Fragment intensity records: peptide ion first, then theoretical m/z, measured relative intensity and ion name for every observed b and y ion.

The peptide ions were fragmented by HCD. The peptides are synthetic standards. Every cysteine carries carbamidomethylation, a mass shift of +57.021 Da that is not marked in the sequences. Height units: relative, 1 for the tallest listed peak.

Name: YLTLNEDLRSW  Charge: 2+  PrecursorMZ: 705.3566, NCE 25
	205.097 = 0.53 "y1"
	277.155 = 0.75 "b2"
	292.129 = 0.21 "y2"
	378.202 = 0.45 "b3"
	403.196 = 0.05 "y6^2"
	448.230 = 0.23 "y3"
	460.217 = 0.06 "y7^2"
	491.286 = 0.03 "b4"
	516.759 = 0.03 "y8^2"
	559.796 = 0.03 "b9^2"
	561.314 = 0.30 "y4"
	567.283 = 0.21 "y9^2"
	605.329 = 0.03 "b5"
	623.825 = 0.06 "y10^2"
	676.341 = 0.33 "y5"
	734.372 = 0.03 "b6"
	805.384 = 0.36 "y6"
	919.427 = 0.94 "y7"
	1032.511 = 0.43 "y8"
	1118.584 = 0.08 "b9"
	1133.559 = 1.00 "y9"
	1205.616 = 0.06 "b10"
	1246.643 = 0.04 "y10"

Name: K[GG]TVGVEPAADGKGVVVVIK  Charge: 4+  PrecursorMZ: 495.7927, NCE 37
	147.113 = 1.00 "y1"
	260.197 = 0.84 "y2"
	344.193 = 0.24 "b2"
	359.265 = 0.31 "y3"
	418.259 = 0.08 "y13^3"
	443.261 = 0.25 "b3"
	449.808 = 0.24 "y9^2"
	458.334 = 0.21 "y4"
	500.283 = 0.96 "b4"
	507.321 = 0.12 "y10^2"
	542.840 = 0.29 "y11^2"
	557.402 = 0.19 "y5"
	578.358 = 0.36 "y12^2"
	599.351 = 0.98 "b5"
	626.885 = 0.75 "y13^2"
	713.492 = 0.52 "y7"
	728.394 = 0.22 "b6"
	898.608 = 0.20 "y9"
	1013.635 = 0.16 "y10"
	1084.672 = 0.18 "y11"

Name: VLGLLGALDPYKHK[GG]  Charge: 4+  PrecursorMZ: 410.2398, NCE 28
	213.160 = 0.15 "b2"
	270.181 = 0.47 "b3"
	338.850 = 0.01 "y7^3"
	345.190 = 0.01 "y4^2"
	383.265 = 0.23 "b4"
	393.716 = 1.00 "y5^2"
	451.230 = 0.39 "y6^2"
	496.349 = 0.02 "b5"
	507.772 = 0.29 "y7^2"
	526.310 = 0.09 "y3"
	543.291 = 0.13 "y8^2"
	553.371 = 0.06 "b6"
	571.801 = 0.45 "y9^2"
	624.408 = 0.04 "b7"
	628.343 = 0.07 "y10^2"
	689.373 = 0.10 "y4"
	713.396 = 0.02 "y12^2"
	786.426 = 0.58 "y5"
	901.453 = 0.16 "y6"
	1014.537 = 0.03 "y7"

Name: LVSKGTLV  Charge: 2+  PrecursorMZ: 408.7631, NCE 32
	118.086 = 0.34 "y1"
	213.160 = 0.22 "b2"
	231.170 = 0.11 "y2"
	517.334 = 0.15 "y5"
	586.356 = 0.33 "b6"
	604.366 = 1.00 "y6"
	699.440 = 0.08 "b7"
	703.435 = 0.28 "y7"

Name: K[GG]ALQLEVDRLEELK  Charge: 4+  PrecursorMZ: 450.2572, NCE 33
	147.113 = 0.85 "y1"
	260.197 = 0.59 "y2"
	314.182 = 0.85 "b2"
	389.239 = 0.16 "y3"
	394.237 = 0.20 "y6^2"
	427.266 = 0.82 "b3"
	451.751 = 0.16 "y7^2"
	501.285 = 0.83 "y8^2"
	555.325 = 0.39 "b4"
	565.806 = 0.91 "y9^2"
	622.348 = 1.00 "y10^2"
	668.409 = 0.11 "b5"
	686.378 = 0.24 "y11^2"
	902.494 = 0.11 "y7"
	1001.563 = 0.18 "y8"
	1130.605 = 0.13 "y9"

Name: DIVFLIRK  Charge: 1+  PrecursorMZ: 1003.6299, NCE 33
	147.113 = 0.13 "y1"
	229.118 = 0.33 "b2"
	303.214 = 0.13 "y2"
	328.187 = 0.98 "b3"
	416.298 = 0.10 "y3"
	475.255 = 0.96 "b4"
	529.382 = 0.07 "y4"
	588.339 = 0.48 "b5"
	676.450 = 0.06 "y5"
	701.423 = 0.06 "b6"
	775.519 = 0.04 "y6"
	857.524 = 0.45 "b7"
	888.603 = 1.00 "y7"

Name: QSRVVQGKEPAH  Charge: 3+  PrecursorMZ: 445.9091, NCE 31
	156.077 = 1.00 "y1"
	227.114 = 0.09 "y2"
	319.666 = 0.03 "y6^2"
	324.167 = 0.21 "y3"
	349.701 = 0.03 "b6^2"
	372.199 = 0.02 "b3"
	383.696 = 0.02 "y7^2"
	453.209 = 0.05 "y4"
	471.267 = 0.06 "b4"
	506.780 = 0.03 "b9^2"
	555.307 = 0.03 "b10^2"
	570.336 = 0.15 "b5"
	590.825 = 0.07 "b11^2"
	604.331 = 0.05 "y11^2"
	638.326 = 0.12 "y6"
	698.394 = 0.07 "b6"
	755.416 = 0.06 "b7"

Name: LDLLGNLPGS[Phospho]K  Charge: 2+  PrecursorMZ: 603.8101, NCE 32
	147.113 = 0.25 "y1"
	229.118 = 0.92 "b2"
	342.202 = 1.00 "b3"
	455.286 = 0.14 "b4"
	468.185 = 0.70 "y4"
	581.269 = 0.18 "y5"
	695.312 = 0.10 "y6"
	752.334 = 0.78 "y7"
	865.418 = 0.39 "y8"
	978.502 = 0.19 "y9"
	1093.529 = 0.19 "y10"